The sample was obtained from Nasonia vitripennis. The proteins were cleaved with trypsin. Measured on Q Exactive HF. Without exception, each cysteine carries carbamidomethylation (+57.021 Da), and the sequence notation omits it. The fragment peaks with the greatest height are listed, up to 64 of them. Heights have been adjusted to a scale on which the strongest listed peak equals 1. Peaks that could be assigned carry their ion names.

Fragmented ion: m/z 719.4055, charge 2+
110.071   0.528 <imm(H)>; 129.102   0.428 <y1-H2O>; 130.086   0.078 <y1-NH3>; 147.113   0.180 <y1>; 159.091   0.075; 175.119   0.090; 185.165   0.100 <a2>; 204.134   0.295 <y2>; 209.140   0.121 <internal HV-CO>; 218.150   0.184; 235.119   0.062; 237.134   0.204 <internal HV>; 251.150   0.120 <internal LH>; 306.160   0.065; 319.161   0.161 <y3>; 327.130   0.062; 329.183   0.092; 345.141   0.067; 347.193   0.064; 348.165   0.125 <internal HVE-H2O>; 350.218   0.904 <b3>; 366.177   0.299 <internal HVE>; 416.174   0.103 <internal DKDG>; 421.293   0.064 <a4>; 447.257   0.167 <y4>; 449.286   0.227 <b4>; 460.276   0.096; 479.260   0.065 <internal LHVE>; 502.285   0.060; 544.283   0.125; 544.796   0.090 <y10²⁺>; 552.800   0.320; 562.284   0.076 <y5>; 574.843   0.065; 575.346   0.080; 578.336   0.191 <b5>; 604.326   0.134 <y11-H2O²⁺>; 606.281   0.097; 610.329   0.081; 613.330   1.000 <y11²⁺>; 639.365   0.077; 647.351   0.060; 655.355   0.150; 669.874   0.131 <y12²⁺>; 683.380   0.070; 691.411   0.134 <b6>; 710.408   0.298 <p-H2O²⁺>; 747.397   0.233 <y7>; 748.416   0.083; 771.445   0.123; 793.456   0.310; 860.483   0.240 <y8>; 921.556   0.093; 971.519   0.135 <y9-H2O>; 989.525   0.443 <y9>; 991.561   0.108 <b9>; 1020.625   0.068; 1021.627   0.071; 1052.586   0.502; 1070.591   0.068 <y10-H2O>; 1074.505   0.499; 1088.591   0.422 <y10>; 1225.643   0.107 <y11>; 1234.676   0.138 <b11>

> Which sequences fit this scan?
1) VLHVELGKDKDGK: very strong, 99%

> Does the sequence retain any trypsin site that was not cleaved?
2 left uncut: after K8 and K10.

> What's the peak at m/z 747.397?
The ion y7 accounts for m/z 747.397: the last 7 residues (GKDKDGK), charge 1+.

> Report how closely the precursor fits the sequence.
Since the calculated m/z is 719.4066, the error works out to -1.6 ppm.